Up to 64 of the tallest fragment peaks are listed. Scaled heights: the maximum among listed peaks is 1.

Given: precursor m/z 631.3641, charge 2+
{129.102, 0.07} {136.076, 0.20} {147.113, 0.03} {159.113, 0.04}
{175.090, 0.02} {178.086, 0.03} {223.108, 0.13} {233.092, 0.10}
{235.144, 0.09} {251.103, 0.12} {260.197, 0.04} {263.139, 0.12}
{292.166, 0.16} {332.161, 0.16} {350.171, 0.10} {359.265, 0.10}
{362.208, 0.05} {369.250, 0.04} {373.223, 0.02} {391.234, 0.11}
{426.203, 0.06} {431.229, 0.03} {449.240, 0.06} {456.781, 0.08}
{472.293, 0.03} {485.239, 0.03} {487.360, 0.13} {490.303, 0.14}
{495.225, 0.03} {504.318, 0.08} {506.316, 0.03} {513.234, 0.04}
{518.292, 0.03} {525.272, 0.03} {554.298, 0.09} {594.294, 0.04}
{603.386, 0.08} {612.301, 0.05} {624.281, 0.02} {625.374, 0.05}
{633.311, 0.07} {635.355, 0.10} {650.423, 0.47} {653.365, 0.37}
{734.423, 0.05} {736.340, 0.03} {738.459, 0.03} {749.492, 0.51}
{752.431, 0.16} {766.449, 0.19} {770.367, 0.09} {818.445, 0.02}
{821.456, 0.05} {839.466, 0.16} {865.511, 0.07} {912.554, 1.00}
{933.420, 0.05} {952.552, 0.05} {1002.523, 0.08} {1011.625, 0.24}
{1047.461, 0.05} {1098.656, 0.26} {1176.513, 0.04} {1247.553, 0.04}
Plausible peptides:
- YSVYVYKVLK 99%
Modifications: none; Chemical formula: C63H96N12O15; Share of listed intensity explained: 71%; Cleavages seen: 9 of 9; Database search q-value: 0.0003; Measured neutral mass: 1260.714 Da; Residues whose order the peaks leave open: none
Interpreted peaks:
{129.102, 0.07}(y(1)-H2O) {136.076, 0.20}(imm Y) {147.113, 0.03}(y(1)) {159.113, 0.04}(n/a)
{175.090, 0.02}(n/a) {178.086, 0.03}(n/a) {223.108, 0.13}(a(2)) {233.092, 0.10}(b(2)-H2O)
{235.144, 0.09}(internal VY-CO) {251.103, 0.12}(b(2)) {260.197, 0.04}(y(2)) {263.139, 0.12}(internal VY)
{292.166, 0.16}(internal YK) {332.161, 0.16}(b(3)-H2O) {350.171, 0.10}(b(3)) {359.265, 0.10}(y(3))
{362.208, 0.05}(internal VYV) {369.250, 0.04}(n/a) {373.223, 0.02}(n/a) {391.234, 0.11}(internal VYK)
{426.203, 0.06}(internal YVY) {431.229, 0.03}(n/a) {449.240, 0.06}(internal SVYV) {456.781, 0.08}(y(7)(2+))
{472.293, 0.03}(n/a) {485.239, 0.03}(a(4)) {487.360, 0.13}(y(4)) {490.303, 0.14}(internal VYKV)
{495.225, 0.03}(b(4)-H2O) {504.318, 0.08}(internal YKVL) {506.316, 0.03}(y(8)(2+)) {513.234, 0.04}(b(4))
{518.292, 0.03}(n/a) {525.272, 0.03}(internal VYVY) {554.298, 0.09}(internal YVYK) {594.294, 0.04}(b(5)-H2O)
{603.386, 0.08}(n/a) {612.301, 0.05}(b(5)) {624.281, 0.02}(n/a) {625.374, 0.05}(n/a)
{633.311, 0.07}(n/a) {635.355, 0.10}(n/a) {650.423, 0.47}(y(5)) {653.365, 0.37}(n/a)
{734.423, 0.05}(n/a) {736.340, 0.03}(n/a) {738.459, 0.03}(n/a) {749.492, 0.51}(y(6))
{752.431, 0.16}(n/a) {766.449, 0.19}(n/a) {770.367, 0.09}(n/a) {818.445, 0.02}(n/a)
{821.456, 0.05}(n/a) {839.466, 0.16}(n/a) {865.511, 0.07}(n/a) {912.554, 1.00}(y(7))
{933.420, 0.05}(n/a) {952.552, 0.05}(n/a) {1002.523, 0.08}(b(8)) {1011.625, 0.24}(y(8))
{1047.461, 0.05}(n/a) {1098.656, 0.26}(y(9)) {1176.513, 0.04}(n/a) {1247.553, 0.04}(n/a)

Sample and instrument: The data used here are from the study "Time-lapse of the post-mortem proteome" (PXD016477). Taxonomy: Mus musculus. This study follows the proteome of the mouse mandible (dentary) through post-mortem time to see which cellular pathways persist or change after death. Dentaries from adult male mice kept at 21 °C after death were collected at 1, 3, 6, 24, 96, 168 and 720 h post-mortem, with three or four dentaries per time point, and compared by label-free spectral counting. Cleaved with trypsin. Measured on Q Exactive.